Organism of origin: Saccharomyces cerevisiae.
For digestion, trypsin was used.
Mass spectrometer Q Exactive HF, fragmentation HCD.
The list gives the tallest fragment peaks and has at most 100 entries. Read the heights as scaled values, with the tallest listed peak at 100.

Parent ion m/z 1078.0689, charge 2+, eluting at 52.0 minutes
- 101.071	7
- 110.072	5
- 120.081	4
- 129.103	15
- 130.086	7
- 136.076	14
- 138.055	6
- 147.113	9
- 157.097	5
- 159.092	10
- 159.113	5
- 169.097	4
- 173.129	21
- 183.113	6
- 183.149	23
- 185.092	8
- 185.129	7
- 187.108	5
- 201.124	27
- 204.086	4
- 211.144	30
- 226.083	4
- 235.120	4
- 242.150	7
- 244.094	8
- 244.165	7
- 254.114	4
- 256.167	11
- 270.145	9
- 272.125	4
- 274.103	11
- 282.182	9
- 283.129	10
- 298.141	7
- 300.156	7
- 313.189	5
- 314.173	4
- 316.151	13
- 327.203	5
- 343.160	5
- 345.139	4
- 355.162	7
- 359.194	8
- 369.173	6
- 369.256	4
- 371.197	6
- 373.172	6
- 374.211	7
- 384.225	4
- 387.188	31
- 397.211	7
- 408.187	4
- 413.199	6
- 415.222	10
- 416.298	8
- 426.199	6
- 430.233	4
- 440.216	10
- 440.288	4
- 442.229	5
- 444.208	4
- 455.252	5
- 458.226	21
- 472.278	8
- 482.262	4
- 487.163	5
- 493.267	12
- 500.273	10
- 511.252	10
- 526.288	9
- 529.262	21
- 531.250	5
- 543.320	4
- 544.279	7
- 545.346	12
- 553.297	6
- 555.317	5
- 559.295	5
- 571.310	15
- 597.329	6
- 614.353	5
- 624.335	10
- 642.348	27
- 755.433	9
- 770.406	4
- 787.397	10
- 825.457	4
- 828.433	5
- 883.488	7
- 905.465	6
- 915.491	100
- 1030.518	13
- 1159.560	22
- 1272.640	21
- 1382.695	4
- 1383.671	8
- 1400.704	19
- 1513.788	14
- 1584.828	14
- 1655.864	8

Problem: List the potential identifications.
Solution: LSDALAALQIEDPSADELRK 0.99

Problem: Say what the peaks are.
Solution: 147.113 [y1] | 416.298 [y3] | 545.346 [y4] | 915.491 [y8] | 1030.518 [y9] | 1159.560 [y10] | 1272.640 [y11] | 1400.704 [y12] | 1513.788 [y13] | 1584.828 [y14] | 1655.864 [y15] | 828.433 [y15^2+] | 201.124 [b2] | 316.151 [b3] | 387.188 [b4] | 500.273 [b5] | 571.310 [b6] | 642.348 [b7] | 755.433 [b8] | 883.488 [b9] | 129.103 [y1-H2O] | 130.086 [y1-NH3] | 1382.695 [y12-H2O] | 1383.671 [y12-NH3] | 183.113 [b2-H2O] | 298.141 [b3-H2O] | 482.262 [b5-H2O] | 553.297 [b6-H2O] | 624.335 [b7-H2O] | 173.129 [a2] | 359.194 [a4] | 472.278 [a5] | 614.353 [a7] | 157.097 [internal PS-CO] | 185.092 [internal PS] | 185.129 [internal AL] | 242.150 [internal LQ] | 256.167 [internal ALA] | 274.103 [internal SDA] | 300.156 [internal DAL] | 313.189 [internal ALQ] | 327.203 [internal ALAA] | 384.225 [internal AALQ] | 101.071 [immonium Q]

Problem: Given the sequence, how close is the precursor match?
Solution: Referenced to the computed m/z of 1078.0657, the error is +3.0 ppm.

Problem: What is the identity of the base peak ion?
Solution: The peak at m/z 915.491 comes from y8, that is, the last 8 residues (PSADELRK), charge 1+.

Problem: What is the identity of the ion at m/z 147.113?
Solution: m/z 147.113: y1, the last residue (K), charge 1+.